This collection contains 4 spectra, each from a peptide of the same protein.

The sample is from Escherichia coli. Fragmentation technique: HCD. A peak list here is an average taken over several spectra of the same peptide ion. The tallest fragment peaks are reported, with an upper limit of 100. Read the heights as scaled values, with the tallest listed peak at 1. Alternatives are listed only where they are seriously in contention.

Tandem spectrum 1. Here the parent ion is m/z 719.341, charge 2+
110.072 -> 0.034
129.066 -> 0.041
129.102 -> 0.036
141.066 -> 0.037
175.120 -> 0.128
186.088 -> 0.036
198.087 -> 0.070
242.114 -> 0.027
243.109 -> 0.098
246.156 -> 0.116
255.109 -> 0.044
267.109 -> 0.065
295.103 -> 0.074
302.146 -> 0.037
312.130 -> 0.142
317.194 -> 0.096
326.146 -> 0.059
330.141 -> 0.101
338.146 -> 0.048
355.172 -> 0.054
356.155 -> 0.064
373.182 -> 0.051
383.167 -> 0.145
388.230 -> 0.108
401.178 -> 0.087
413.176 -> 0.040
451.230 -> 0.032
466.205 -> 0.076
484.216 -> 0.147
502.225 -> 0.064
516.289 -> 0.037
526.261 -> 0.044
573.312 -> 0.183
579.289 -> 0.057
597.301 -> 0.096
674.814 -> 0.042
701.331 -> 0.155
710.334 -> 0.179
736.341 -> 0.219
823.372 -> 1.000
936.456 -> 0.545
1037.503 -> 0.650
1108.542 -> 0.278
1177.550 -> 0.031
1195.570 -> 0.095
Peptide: AGGGSATLSM[Dioxidation]GQAAAR 0.99
Peak identities: b2 = 129.066; y1 = 175.120; b3 = 186.088; b4 = 243.109; y2 = 246.156; a5 = 302.146; b5-H2O = 312.130; y3 = 317.194; b5 = 330.141; a6 = 373.182; b6-H2O = 383.167; y4 = 388.230; b6 = 401.178; b7-H2O = 484.216; b7 = 502.225; y5 = 516.289; y6 = 573.312; b8-H2O = 597.301; y15-H2O++ = 674.814; prec-H2O++ = 710.334; y7 = 736.341; y8 = 823.372; y9 = 936.456; y10 = 1037.503; y11 = 1108.542; y12 = 1195.570

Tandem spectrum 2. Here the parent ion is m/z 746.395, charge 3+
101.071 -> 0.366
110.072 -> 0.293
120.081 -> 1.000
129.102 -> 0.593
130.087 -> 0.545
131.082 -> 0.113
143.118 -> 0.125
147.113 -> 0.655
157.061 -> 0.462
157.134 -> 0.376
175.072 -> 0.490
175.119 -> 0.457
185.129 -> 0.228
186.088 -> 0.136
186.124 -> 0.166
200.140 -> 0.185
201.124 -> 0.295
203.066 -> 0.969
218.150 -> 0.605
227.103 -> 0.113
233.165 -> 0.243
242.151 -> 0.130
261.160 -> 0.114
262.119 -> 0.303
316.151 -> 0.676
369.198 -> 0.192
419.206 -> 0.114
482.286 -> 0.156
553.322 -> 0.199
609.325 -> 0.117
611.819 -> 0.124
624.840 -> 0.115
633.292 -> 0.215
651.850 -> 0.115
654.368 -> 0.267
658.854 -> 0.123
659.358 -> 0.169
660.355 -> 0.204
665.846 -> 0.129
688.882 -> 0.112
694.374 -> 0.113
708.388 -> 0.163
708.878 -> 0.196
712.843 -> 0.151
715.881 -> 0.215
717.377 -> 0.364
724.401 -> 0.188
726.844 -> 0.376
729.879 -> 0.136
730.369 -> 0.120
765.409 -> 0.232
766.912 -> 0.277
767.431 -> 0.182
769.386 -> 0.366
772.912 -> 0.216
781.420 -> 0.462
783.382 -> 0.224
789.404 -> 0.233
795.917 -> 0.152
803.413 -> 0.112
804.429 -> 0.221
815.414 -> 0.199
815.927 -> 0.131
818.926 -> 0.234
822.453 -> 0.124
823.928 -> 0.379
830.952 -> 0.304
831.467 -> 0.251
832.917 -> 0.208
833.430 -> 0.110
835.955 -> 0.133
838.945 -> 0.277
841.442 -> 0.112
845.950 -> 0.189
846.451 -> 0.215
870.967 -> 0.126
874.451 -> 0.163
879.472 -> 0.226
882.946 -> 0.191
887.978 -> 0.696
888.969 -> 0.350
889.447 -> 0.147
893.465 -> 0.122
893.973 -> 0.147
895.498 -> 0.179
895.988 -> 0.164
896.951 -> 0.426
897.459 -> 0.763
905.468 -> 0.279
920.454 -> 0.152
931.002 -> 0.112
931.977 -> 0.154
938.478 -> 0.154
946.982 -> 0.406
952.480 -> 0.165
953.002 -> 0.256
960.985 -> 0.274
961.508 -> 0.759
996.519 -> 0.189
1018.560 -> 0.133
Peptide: SDLFNVNAGIVK[Phospho]NLVQQVAK 0.99
Peak identities: Imm-Q = 101.071; Imm-F = 120.081; y1-H2O = 129.102; y1-NH3 = 130.087; y1 = 147.113; a2 = 175.072; int NA = 186.088; y2-H2O = 200.140; y2-NH3 = 201.124; b2 = 203.066; y2 = 218.150; int LF-CO = 233.165; int AGI = 242.151; int LF = 261.160; int FN = 262.119; b3 = 316.151; y11-NH3++ = 651.850; y12++ = 688.882; y13-NH3++ = 715.881; y19+++ = 717.377; y13++ = 724.401; b13++ = 726.844; y14-NH3++ = 772.912; y14++ = 781.420; b14++ = 783.382; y15-NH3++ = 822.453; b15-H2O++ = 823.928; y15++ = 830.952; y15++ isotope = 831.467; b15++ = 832.917; b15++ isotope = 833.430; y16-NH3++ = 879.472; y16++ = 887.978; b16++ = 896.951; b16++ isotope = 897.459; b17-NH3++ = 952.480; y17-NH3++ = 953.002; b17++ = 960.985; y17++ = 961.508

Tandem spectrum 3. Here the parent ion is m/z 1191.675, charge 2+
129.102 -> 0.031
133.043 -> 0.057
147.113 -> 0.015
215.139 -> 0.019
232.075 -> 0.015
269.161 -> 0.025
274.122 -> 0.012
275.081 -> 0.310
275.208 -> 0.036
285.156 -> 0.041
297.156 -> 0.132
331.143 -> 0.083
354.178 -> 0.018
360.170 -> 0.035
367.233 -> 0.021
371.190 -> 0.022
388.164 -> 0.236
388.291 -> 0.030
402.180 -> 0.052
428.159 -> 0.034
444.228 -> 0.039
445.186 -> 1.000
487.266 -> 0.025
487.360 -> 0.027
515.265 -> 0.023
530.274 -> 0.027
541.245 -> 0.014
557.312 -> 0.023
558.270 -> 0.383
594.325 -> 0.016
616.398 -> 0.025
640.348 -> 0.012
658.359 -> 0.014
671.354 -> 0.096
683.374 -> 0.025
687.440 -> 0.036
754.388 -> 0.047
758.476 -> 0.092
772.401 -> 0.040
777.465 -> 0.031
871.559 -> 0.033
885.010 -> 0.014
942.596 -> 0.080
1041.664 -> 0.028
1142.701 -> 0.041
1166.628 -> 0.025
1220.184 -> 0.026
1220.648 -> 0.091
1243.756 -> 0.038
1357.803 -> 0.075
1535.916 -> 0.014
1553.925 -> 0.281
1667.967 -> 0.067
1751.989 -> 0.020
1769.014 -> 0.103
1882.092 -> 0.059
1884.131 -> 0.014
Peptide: AC[Carbamyl]IGIITNPVNTTVAIAAEVLKK 0.99
Peak identities: y1-H2O = 129.102; y1 = 147.113; y2 = 275.208; b3 = 331.143; a4 = 360.170; int AAEV = 371.190; b4 = 388.164; y3 = 388.291; y4 = 487.360; y5 = 616.398; y6 = 687.440; y7 = 758.476; y15++ = 777.465; y8 = 871.559; y17++ = 885.010; y9 = 942.596; y10 = 1041.664; y12 = 1243.756; y13 = 1357.803; y15-H2O = 1535.916; y15 = 1553.925; y16 = 1667.967; y17-NH3 = 1751.989; y17 = 1769.014; y18 = 1882.092

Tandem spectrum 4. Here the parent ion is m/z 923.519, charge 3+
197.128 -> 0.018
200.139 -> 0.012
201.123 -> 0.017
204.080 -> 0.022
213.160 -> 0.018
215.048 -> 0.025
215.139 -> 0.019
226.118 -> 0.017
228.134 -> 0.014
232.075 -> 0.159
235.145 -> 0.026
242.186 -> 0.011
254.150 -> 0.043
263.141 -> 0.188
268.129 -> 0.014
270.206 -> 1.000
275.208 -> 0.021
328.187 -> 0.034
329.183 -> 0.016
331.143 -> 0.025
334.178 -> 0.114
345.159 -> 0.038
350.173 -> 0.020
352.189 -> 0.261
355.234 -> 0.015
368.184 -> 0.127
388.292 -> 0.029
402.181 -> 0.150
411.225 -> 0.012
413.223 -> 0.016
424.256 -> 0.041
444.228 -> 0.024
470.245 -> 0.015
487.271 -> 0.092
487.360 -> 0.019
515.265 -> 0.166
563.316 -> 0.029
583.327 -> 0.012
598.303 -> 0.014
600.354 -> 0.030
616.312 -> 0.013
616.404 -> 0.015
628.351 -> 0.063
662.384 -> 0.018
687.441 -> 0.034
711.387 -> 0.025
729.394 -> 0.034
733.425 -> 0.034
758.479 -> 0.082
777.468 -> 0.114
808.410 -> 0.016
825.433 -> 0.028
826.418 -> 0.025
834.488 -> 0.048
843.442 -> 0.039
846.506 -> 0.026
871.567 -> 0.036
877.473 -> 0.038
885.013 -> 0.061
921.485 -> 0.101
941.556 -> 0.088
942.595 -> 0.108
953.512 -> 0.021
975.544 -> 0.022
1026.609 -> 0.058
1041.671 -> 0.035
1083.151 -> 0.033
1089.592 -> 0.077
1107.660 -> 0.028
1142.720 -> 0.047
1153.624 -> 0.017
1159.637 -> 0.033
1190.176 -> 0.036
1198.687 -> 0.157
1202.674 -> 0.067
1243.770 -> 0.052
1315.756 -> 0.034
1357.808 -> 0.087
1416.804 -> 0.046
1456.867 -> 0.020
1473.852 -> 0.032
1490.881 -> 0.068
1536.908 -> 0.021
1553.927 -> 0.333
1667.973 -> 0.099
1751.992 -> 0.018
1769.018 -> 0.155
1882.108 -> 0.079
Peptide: TCPKACIGIITNPVNTTVAIAAEVLKK 0.99
Peak identities: y2 = 275.208; int ITN = 329.183; int ACIG = 345.159; b7-H2O++ = 350.173; int VAIA = 355.234; y3 = 388.292; b9++ = 444.228; y4 = 487.360; y5 = 616.404; y6 = 687.441; y7 = 758.479; y15++ = 777.468; y16++ = 834.488; y8 = 871.567; y17++ = 885.013; y18++ = 941.556; y9 = 942.595; y20++ = 1026.609; y10 = 1041.671; y21++ = 1083.151; y11 = 1142.720; y12 = 1243.770; y13 = 1357.808; y14 = 1456.867; y15-NH3 = 1536.908; y15 = 1553.927; y16 = 1667.973; y17-NH3 = 1751.992; y17 = 1769.018; y18 = 1882.108

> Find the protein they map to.
Malate dehydrogenase (mdh, P61889).

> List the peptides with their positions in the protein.
SDLFNVNAGIVKNLVQQVAK (88-107), TCPKACIGIITNPVNTTVAIAAEVLKK (108-134), ACIGIITNPVNTTVAIAAEVLKK (112-134), AGGGSATLSMGQAAAR (218-233).

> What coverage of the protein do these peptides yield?
The sequence coverage is 63 of 312 residues, equal to 20%.